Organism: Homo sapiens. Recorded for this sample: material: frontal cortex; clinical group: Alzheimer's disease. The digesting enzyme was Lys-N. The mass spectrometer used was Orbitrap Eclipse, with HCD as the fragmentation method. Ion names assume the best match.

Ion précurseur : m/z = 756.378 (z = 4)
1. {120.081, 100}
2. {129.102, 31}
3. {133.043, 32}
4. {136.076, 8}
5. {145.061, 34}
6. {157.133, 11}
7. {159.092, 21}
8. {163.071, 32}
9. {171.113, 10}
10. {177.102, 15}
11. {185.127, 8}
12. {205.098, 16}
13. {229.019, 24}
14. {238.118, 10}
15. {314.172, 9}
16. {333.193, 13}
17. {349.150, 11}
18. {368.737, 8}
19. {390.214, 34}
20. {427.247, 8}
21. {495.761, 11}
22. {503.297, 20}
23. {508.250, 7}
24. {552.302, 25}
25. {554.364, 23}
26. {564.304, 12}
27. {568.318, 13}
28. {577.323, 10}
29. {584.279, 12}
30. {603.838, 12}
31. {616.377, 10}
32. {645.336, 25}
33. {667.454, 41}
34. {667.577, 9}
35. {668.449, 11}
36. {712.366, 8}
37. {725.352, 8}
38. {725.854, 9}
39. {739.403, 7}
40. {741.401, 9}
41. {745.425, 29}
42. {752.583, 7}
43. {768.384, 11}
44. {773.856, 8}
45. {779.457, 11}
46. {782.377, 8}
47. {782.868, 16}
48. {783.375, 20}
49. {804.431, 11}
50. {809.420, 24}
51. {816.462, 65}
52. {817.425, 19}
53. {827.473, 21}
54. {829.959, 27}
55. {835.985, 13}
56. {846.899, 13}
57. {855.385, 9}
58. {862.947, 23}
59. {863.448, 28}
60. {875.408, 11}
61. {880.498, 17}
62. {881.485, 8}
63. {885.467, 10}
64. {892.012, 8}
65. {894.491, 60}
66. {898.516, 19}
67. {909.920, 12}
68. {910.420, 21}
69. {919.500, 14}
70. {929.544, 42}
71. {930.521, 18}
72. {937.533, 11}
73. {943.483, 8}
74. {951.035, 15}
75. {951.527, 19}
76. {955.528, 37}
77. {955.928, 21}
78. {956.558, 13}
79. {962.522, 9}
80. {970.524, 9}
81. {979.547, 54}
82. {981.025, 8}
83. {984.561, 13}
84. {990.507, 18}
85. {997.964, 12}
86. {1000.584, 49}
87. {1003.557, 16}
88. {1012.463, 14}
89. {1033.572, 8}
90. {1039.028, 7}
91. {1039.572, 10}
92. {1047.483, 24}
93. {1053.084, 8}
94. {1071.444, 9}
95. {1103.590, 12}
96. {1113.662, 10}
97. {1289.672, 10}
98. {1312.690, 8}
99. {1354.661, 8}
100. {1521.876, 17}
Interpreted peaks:
y2 333.193
y3 390.214
y4 503.297
y5 616.377
y6 745.425
y7 816.462
y8 929.544
y9 1000.584
y10 1113.662
b7 804.431
b8 990.507
b8²⁺ 495.761
b9 1103.590
b9²⁺ 552.302
b11 1289.672
b11²⁺ 645.336
b12²⁺ 725.352
b13²⁺ 782.868
b14²⁺ 846.899
b15²⁺ 875.408
b18²⁺ 1047.483
y1-H2O 129.102
y12-H2O 1312.690
b13-H2O²⁺ 773.856
a8 962.522
int(LAE) 314.172
imm. C(cam) 133.043
imm. Y 136.076
imm. W 159.092
b12²⁺ 13C 725.854
b13²⁺ 13C 783.375
Suggested sequence: KAYRDVAWLGEC(cam)DQGC(cam)LALAELLGWK (confidence 99%)
Monoisotopic mass: 3021.4841 Da | Bonds covered: 17 of 25 | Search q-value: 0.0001 | Protein's organism: Homo sapiens | Measured neutral mass: 3021.483 Da | Residues whose order the peaks leave open: K1-A7, G10-E11, W25-K26
Probably mixed in: KGLIAAIC(cam)AGPTALLAHEIGFGS [z=3] - y2 163.071, b6 554.364, b7 667.454, b9 898.516, b16 1521.876